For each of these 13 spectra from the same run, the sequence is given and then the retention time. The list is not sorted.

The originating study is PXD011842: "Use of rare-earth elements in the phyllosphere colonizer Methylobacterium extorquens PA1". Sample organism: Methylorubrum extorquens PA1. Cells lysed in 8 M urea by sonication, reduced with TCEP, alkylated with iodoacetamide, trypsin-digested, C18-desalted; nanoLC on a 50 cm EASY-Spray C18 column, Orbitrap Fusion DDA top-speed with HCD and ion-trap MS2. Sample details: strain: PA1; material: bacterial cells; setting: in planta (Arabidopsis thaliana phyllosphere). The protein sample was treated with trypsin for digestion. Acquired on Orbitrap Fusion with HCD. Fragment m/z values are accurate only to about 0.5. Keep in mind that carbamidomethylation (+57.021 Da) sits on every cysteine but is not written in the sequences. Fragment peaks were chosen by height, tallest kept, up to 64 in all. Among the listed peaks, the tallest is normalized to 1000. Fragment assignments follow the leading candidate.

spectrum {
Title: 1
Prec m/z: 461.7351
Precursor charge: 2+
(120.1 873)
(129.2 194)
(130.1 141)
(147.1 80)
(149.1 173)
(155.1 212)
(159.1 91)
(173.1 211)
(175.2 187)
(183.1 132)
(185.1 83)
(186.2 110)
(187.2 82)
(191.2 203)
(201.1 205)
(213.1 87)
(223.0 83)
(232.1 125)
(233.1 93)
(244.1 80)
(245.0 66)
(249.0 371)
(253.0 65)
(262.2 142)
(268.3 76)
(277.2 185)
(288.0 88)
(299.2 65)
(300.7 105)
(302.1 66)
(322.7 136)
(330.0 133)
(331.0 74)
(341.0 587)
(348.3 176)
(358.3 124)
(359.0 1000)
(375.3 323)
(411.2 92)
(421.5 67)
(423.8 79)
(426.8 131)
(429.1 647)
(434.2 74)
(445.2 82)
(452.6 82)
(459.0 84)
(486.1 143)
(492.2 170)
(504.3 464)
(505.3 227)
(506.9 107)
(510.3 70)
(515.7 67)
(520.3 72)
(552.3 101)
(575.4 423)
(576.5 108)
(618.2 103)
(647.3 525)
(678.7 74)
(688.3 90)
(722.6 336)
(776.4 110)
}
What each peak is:
ion	m/z
y1	175.2
y2	262.2
y3	375.3
y4	504.3
y5	575.4
y6	722.6
b2	201.1
b3	348.3
y3-NH3	358.3
y7-NH3	776.4
b2-H2O	183.1
a2	173.1
a5	520.3
precursor-H2O++	452.6
F immonium	120.1
y5 iso1	576.5
Shortlist:
#1 EAFAEISR (99%)
RT (min): 35.9

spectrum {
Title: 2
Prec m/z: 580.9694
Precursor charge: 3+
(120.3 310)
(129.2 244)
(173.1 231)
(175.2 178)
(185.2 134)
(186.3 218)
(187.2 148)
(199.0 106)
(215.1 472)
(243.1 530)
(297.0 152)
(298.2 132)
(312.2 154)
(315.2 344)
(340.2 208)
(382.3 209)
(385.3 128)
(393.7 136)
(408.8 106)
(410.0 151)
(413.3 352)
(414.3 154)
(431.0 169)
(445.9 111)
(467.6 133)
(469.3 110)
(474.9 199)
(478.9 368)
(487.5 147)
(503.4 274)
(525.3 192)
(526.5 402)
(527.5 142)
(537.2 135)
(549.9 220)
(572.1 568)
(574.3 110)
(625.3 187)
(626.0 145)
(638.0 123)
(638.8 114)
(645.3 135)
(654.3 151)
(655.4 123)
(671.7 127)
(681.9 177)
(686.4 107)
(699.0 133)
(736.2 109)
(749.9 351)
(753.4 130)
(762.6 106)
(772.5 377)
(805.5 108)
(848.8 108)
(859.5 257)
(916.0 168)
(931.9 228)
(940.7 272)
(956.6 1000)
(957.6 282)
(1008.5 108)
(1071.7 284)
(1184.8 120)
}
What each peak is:
ion	m/z
y1	175.2
y2	312.2
y3	413.3
y4	526.5
y5	625.3
y6	772.5
y7	859.5
y8	956.6
y8++	478.9
y9	1071.7
y10	1184.8
y13++	749.9
b2	243.1
y14-H2O++	805.5
b10-H2O++	549.9
a2	215.1
F immonium	120.3
y4 iso1	527.5
y8 iso1	957.6
Shortlist:
#1 IEEGQIDPSFVITHR (99%)
RT (min): 59.9

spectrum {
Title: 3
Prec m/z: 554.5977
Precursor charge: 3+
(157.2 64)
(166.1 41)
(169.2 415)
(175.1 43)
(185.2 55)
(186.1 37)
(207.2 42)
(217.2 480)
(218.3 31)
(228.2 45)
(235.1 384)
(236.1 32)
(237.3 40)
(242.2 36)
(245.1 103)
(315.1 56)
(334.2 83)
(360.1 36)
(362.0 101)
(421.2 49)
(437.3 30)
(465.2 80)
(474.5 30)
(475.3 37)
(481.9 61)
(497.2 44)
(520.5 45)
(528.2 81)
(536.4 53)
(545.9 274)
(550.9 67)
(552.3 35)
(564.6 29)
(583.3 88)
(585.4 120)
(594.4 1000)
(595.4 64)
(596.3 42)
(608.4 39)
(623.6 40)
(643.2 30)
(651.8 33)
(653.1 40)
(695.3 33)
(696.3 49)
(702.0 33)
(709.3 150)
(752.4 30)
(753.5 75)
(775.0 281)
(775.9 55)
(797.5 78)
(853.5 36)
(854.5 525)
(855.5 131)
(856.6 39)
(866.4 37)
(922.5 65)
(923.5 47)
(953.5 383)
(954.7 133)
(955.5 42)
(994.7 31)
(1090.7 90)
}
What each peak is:
ion	m/z
y1	175.1
y4	583.3
y5	696.3
y6	797.5
y7	854.5
y8	953.5
y9	1090.7
y9++	545.9
y10++	594.4
y11++	651.8
y13++	775.0
b2	245.1
b4	475.3
y1-H2O	157.2
y3-NH3	465.2
y10-H2O++	585.4
a2	217.2
b6 or y12++	709.3
y7 iso1	855.5
y8 iso1	954.7
Shortlist:
#1 IMDDPHVGTITFCR (99%)
RT (min): 55.0

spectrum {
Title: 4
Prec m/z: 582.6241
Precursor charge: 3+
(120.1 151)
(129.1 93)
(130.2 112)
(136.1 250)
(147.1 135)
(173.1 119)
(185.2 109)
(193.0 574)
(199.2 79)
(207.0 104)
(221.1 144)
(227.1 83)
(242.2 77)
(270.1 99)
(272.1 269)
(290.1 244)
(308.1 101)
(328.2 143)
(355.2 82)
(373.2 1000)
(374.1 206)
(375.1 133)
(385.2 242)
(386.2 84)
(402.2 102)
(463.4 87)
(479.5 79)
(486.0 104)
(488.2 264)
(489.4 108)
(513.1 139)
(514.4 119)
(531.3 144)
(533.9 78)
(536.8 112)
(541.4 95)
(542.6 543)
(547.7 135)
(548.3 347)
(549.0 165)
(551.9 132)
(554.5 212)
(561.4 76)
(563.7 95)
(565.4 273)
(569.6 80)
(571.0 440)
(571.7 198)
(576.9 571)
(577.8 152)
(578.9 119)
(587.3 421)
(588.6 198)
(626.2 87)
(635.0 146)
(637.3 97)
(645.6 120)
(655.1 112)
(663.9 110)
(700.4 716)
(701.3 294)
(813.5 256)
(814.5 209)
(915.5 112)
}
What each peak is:
ion	m/z
y1	147.1
y3	373.2
y4	488.2
y5	587.3
y6	700.4
y7	813.5
y11++	635.0
b2	221.1
b3	308.1
y3-H2O	355.2
b3-H2O	290.1
a2	193.0
precursor-H2O+++	576.9
Y immonium	136.1
y3 iso1	374.1
y6 iso1	701.3
Shortlist:
#1 GYSIGPDDQLIVDPEK (99%)
RT (min): 68.4

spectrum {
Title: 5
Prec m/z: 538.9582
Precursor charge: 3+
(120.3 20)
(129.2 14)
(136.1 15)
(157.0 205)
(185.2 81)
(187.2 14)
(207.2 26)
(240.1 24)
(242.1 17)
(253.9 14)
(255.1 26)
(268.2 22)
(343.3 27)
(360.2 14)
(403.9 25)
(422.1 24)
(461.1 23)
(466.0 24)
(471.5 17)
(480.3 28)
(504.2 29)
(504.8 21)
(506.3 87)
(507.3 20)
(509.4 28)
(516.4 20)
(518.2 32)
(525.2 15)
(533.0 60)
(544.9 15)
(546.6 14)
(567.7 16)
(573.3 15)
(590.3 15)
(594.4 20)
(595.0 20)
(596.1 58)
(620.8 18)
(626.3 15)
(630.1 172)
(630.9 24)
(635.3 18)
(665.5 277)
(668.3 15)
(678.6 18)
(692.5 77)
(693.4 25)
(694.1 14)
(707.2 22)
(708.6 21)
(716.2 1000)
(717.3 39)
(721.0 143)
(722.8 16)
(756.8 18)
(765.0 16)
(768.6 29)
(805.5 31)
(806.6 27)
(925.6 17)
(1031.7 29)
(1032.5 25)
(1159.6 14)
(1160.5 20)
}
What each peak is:
ion	m/z
y3	343.3
y4	506.3
y6	692.5
y7	805.5
y9	1031.7
y9++	516.4
y10++	594.4
y11++	630.1
y12++	665.5
y13++	716.2
b2	185.2
b14++	721.0
b3-H2O	268.2
y6 iso1	693.4
Shortlist:
#1 ALTAARPELGEYAPR (99%)
RT (min): 44.7

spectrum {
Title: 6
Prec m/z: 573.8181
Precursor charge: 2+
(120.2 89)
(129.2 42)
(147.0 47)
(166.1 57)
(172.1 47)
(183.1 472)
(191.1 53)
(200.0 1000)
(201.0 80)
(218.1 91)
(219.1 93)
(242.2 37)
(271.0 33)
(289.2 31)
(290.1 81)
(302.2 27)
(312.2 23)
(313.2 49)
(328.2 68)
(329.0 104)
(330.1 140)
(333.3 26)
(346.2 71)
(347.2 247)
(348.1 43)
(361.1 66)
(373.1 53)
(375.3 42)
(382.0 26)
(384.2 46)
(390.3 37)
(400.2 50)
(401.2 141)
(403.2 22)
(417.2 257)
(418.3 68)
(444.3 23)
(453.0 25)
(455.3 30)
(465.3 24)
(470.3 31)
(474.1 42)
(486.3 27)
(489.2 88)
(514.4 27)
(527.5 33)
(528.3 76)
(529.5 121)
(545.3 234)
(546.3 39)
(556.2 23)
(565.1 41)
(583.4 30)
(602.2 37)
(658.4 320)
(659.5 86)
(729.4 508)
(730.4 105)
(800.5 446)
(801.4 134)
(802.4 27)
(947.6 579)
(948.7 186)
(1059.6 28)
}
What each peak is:
ion	m/z
y1	147.0
y2	218.1
y3	346.2
y4	417.2
y5	545.3
y6	658.4
y7	729.4
y8	800.5
y9	947.6
b2	200.0
b3	347.2
b5	489.2
b6	602.2
b7	730.4
b8	801.4
y3-H2O	328.2
y5-NH3	528.3
b2-NH3	183.1
b3-NH3	330.1
b4-NH3	401.2
a2	172.1
a4	390.3
b3-H2O or y3-NH3	329.0
F immonium	120.2
y5 iso1	546.3
y6 iso1	659.5
b8 iso1	802.4
y9 iso1	948.7
Shortlist:
#1 AQFAAIQAQAK (99%)
RT (min): 34.4

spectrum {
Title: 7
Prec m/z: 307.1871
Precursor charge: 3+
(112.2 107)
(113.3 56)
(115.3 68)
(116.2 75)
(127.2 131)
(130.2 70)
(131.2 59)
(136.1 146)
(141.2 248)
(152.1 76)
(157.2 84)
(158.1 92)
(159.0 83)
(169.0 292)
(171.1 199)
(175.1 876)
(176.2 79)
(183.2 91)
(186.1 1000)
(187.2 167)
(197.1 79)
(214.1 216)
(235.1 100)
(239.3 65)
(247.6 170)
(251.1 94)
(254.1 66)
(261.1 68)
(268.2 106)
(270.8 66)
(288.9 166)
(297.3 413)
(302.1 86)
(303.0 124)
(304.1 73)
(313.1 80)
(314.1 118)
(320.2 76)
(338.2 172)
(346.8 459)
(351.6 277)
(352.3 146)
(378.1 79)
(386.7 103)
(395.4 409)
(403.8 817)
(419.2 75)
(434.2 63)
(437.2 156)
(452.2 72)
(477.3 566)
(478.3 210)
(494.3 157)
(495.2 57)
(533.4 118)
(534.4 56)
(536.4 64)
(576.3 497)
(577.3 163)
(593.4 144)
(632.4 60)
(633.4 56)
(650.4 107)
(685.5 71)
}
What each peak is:
ion	m/z
y1	175.1
y3	494.3
y3++	247.6
y4	593.4
y4++	297.3
y5++	346.8
y6++	403.8
y1-H2O	157.2
y1-NH3	158.1
y2-NH3	314.1
Y immonium	136.1
y3 iso1	495.2
Shortlist:
#1 INVVYRR (99%)
RT (min): 19.0

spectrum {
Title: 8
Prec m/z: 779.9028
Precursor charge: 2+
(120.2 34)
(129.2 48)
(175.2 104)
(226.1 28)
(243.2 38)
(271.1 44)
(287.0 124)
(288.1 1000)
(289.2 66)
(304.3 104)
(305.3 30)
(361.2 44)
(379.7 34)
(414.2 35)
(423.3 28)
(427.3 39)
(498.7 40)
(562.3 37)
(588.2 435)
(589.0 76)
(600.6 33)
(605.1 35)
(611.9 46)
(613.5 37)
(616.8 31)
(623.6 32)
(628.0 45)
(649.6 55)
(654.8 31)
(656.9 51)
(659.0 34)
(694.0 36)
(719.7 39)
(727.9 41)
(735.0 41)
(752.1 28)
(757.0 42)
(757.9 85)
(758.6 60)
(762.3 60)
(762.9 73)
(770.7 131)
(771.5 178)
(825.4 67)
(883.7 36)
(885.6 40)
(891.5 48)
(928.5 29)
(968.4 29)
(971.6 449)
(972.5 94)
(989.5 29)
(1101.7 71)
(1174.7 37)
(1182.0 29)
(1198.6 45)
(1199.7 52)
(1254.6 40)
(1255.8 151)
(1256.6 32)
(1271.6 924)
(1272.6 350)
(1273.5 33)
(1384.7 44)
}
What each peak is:
ion	m/z
y1	175.2
y2	288.1
y5	588.2
y8	891.5
y10	1101.7
y11	1198.6
y12	1255.8
b2	304.3
b3	361.2
b9	971.6
b12	1271.6
b13	1384.7
b2-NH3	287.0
b12-NH3	1254.6
precursor-H2O++	770.7
y5 iso1	589.0
b9 iso1	972.5
y12 iso1	1256.6
b12 iso1	1272.6
Shortlist:
#1 FRGPPISTDGQDLR (99%)
RT (min): 40.9

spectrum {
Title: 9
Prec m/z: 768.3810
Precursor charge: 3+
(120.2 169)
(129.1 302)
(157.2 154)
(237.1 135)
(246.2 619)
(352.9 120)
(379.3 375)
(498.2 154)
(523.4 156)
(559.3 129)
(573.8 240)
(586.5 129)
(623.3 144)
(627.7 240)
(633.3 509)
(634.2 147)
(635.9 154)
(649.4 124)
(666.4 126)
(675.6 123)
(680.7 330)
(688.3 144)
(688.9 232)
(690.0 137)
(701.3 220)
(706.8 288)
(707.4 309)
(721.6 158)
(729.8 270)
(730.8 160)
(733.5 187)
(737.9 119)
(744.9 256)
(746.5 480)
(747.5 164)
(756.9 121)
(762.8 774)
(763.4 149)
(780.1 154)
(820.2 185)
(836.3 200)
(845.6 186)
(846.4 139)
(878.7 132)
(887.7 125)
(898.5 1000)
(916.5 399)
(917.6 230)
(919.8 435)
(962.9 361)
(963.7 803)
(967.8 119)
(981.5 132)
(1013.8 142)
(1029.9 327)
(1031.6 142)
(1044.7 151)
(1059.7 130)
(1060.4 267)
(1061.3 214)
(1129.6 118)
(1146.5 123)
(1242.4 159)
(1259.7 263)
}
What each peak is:
ion	m/z
y2	246.2
y6	633.3
y7	746.5
y8	845.6
y9	916.5
y10	1044.7
y13++	680.7
y14++	737.9
y17++	919.8
y18++	962.9
y19++	1031.6
y19+++	688.3
y20+++	707.4
y21+++	744.9
b4	379.3
b7	666.4
b11	1146.5
b11++	573.8
b12	1259.7
b14++	729.8
b20++	1029.9
y9-H2O	898.5
a2	157.2
precursor-H2O+++	762.8
y6 iso1	634.2
y7 iso1	747.5
y9 iso1	917.6
Shortlist:
#1 AIGHSAEYDDSLKAVLSQGDAR (99%)
RT (min): 53.1

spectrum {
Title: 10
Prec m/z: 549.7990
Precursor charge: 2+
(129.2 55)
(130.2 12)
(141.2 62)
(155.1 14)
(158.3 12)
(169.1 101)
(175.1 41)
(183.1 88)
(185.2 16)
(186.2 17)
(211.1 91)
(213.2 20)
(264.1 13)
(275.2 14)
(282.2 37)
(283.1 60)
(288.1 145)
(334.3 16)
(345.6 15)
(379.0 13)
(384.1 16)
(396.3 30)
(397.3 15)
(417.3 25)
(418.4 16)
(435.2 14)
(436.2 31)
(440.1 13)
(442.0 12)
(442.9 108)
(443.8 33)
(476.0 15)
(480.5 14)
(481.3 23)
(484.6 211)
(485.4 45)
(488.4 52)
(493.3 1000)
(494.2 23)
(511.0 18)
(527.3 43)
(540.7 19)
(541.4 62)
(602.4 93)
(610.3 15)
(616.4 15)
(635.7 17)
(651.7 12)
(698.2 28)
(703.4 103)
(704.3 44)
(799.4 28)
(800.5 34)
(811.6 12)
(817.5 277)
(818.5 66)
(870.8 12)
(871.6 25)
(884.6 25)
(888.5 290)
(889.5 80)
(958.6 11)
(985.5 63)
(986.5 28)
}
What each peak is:
ion	m/z
y1	175.1
y2	288.1
y3	417.3
y4	488.4
y5	602.4
y6	703.4
y7	817.5
y8	888.5
y9	985.5
y9++	493.3
b2	211.1
b3	282.2
b4	396.3
y7-H2O	799.4
y7-NH3	800.5
y8-NH3	871.6
a2	183.1
y6 iso1	704.3
y7 iso1	818.5
y8 iso1	889.5
y9 iso1	986.5
Shortlist:
#1 LPANTNAELR (99%)
RT (min): 27.9

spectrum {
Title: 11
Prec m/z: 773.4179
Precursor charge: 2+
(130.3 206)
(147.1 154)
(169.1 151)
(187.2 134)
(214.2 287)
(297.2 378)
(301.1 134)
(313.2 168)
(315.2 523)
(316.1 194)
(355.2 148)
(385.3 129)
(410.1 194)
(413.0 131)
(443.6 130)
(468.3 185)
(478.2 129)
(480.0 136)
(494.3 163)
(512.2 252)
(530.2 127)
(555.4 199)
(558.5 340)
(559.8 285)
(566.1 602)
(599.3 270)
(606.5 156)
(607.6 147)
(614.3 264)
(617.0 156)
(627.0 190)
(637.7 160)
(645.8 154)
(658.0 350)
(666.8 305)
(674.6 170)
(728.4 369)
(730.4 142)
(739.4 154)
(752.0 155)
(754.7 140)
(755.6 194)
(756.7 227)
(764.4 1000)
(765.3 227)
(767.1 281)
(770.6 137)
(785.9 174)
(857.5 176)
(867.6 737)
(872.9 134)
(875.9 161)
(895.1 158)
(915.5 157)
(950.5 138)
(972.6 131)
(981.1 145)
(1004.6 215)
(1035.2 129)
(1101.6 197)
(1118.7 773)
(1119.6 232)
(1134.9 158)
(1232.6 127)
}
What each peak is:
ion	m/z
y1	147.1
y5	614.3
y6	728.4
y7	857.5
y8	1004.6
y9	1118.7
y9++	559.8
y11++	666.8
b2	214.2
b3	315.2
y9-NH3	1101.6
y11-H2O++	658.0
b3-H2O	297.2
b4-H2O	410.1
b8-NH3	915.5
precursor-H2O++	764.4
y9 iso1	1119.6
Shortlist:
#1 VNTINFENPEKIK (99%)
RT (min): 43.0

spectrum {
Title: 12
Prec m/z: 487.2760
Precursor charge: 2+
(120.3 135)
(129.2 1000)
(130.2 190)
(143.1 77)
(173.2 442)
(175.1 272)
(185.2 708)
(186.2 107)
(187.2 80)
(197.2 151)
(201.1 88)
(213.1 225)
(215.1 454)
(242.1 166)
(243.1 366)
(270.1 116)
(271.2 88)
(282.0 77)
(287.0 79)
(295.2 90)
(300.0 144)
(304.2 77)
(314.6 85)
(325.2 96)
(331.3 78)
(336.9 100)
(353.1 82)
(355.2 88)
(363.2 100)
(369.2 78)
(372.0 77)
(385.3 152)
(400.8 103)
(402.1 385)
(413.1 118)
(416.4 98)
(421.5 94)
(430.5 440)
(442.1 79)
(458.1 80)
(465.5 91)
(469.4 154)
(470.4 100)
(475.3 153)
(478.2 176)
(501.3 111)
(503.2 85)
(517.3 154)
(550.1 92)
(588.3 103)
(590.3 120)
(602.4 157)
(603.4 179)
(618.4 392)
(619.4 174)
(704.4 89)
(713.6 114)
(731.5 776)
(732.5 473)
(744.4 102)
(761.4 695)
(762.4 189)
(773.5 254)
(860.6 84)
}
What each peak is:
ion	m/z
y1	175.1
y4	416.4
y5	503.2
y6	590.3
y7	704.4
y8	761.4
y9	860.6
b2	213.1
b3	270.1
y8-NH3	744.4
a2	185.2
a3	242.1
precursor-H2O++	478.2
y8 iso1	762.4
Shortlist:
#1 LVGNSSLAGR (99%)
RT (min): 24.3

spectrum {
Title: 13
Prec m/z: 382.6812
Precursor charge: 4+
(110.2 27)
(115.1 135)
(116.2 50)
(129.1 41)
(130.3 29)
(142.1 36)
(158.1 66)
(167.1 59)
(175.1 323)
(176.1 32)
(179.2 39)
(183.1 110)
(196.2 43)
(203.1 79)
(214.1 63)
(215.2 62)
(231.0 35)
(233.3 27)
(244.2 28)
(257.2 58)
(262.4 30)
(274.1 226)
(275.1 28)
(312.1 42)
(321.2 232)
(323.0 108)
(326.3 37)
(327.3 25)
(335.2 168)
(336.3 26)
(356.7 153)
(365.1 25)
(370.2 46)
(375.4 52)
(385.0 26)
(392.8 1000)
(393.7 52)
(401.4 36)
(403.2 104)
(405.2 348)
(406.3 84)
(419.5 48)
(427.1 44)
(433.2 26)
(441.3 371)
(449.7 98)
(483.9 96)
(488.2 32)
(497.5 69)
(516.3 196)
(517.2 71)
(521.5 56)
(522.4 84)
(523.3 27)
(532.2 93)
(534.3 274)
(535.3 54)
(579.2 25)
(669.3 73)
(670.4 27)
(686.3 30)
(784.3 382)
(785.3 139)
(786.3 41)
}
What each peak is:
ion	m/z
y1	175.1
y2	274.1
y3	405.2
y4	534.3
b3	403.2
b4	532.2
b5	669.3
b5++	335.2
b6	784.3
b6++	392.8
b7++	441.3
y1-NH3	158.1
y2-NH3	257.2
y4-H2O	516.3
y3 iso1	406.3
y4 iso1	535.3
b5 iso1	670.4
b6 iso1	785.3
Shortlist:
#1 MRDEHDPIEMVR (99%)
RT (min): 32.1